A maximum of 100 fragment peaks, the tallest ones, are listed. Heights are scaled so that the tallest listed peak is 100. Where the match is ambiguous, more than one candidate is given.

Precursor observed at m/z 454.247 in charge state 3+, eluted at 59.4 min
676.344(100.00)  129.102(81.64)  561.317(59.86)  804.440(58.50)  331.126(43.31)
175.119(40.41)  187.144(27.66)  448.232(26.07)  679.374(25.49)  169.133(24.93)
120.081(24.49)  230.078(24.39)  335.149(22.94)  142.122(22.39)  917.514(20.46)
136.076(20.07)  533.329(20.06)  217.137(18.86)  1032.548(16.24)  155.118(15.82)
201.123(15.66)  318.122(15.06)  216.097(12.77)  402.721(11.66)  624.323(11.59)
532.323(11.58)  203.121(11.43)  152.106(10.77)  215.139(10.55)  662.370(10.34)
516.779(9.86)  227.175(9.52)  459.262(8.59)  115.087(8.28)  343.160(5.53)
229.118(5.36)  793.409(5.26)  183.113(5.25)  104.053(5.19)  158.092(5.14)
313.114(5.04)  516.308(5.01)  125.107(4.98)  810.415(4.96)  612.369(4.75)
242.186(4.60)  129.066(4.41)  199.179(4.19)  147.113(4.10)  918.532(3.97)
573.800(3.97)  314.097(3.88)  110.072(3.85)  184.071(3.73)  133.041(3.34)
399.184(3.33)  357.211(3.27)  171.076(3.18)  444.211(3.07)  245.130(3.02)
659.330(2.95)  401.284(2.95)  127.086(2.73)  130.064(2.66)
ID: LTNDLKDLLC(+57.02)R
Estimated probability: 99%
Formula: C57H101N17O19S
Intensity explained: 60%
Backbone bonds with an ion: 10 of 10
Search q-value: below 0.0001
Measured neutral mass: 1359.719 Da
Stretches of unproven order: none
Ion assignments:
y5 676.34
y4 561.32
y6 804.44
internal-TND 331.13
y1 175.12
a2 187.14
y3 448.23
internal-ND 230.08
y2 335.15
y7 917.51
y8 1032.55
internal-DL-CO 201.12
y2-NH3 318.12
internal-TN 216.10
y6^2 402.72
y10^2 624.32
b2 215.14
y8^2 516.78
internal-LL 227.18
y7^2 459.26
internal-NDL 343.16
internal-DL 229.12
y1-NH3 158.09
internal-TND-H2O 313.11
internal-LK 242.19
internal-LL-CO 199.18
y9^2 573.80
C(cam) immonium 133.04
internal-DLK 357.21
b4 444.21

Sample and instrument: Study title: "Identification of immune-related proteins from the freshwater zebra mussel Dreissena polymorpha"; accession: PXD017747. The analysed material came from Dreissena polymorpha. The sample was digested using trypsin. Instrument for these spectra: Q Exactive HF.